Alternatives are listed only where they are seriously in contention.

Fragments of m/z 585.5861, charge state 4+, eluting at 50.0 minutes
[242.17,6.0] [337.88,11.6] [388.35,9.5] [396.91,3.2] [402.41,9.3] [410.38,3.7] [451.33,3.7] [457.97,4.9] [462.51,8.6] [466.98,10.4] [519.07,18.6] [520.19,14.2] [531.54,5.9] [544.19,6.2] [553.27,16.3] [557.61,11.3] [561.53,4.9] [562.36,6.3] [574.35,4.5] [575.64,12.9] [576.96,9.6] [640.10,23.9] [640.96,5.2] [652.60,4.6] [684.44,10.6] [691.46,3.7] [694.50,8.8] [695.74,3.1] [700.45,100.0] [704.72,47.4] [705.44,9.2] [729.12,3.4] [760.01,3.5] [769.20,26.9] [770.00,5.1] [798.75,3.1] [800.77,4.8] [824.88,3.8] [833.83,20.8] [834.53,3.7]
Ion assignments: 396.91 = y4²⁺, 462.51 = y5²⁺ +M, 519.07 = y6²⁺ +L, 575.64 = y7²⁺ +I, 640.10 = y8²⁺ +E, 704.72 = y9²⁺ +E, 769.20 = y10²⁺ +E, 833.83 = y11²⁺ +E, 242.17 = b2 +IQ, 337.88 = b3²⁺ +K(tmtpro), 402.41 = b4²⁺ +E, 466.98 = b5²⁺ +E, 531.54 = b6²⁺ +E, 652.60 = b8²⁺ +EI
Putative peptide: IQK(tmtpro)EEEEILMANK(tmtpro)R
Reliability: almost certain, 99%
Precursor mass error: -1.0 ppm
Share of listed intensity explained: 44%
Protein: Angiomotin (AMOT, Q4VCS5)
Location: 727-740
Measured neutral mass: 2338.315 Da

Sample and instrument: The biological source of the sample is Homo sapiens. Sample details: strain: HEK293T; material: cell lysate, soluble fraction after heating; treatment: thermal gradient 42-62 °C (PISA); fraction: 2. Cleavage enzyme: trypsin. The instrument was Orbitrap Eclipse, and the fragmentation method was CID. Fragment tolerance: 0.5 m/z.